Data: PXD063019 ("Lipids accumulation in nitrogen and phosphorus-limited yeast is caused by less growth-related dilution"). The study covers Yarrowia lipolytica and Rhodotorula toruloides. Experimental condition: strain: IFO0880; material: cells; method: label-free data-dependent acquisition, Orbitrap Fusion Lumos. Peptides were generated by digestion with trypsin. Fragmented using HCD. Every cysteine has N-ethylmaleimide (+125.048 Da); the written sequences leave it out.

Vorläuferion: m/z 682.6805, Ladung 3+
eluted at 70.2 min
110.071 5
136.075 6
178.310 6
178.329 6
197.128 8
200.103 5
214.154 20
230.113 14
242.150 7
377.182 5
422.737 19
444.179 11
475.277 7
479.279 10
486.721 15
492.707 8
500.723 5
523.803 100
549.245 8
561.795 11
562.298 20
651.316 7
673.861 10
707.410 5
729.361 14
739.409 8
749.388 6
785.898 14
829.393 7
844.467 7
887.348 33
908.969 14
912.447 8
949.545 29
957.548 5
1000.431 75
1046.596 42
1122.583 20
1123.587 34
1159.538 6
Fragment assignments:
523.803 y10++
1000.431 b10+
1046.596 y10+
887.348 b9+
949.545 y9+
214.154 int. LQ-CO
444.179 b9++
739.409 y7+
549.245 b11++
475.277 y9++
242.150 int. LQ
500.723 b10++
110.071 immonium H
Proposed peptides:
#1 TSSDSSHNALPPLLQSAHLA (prob. 0.60)
Measured neutral mass: 2045.020 Da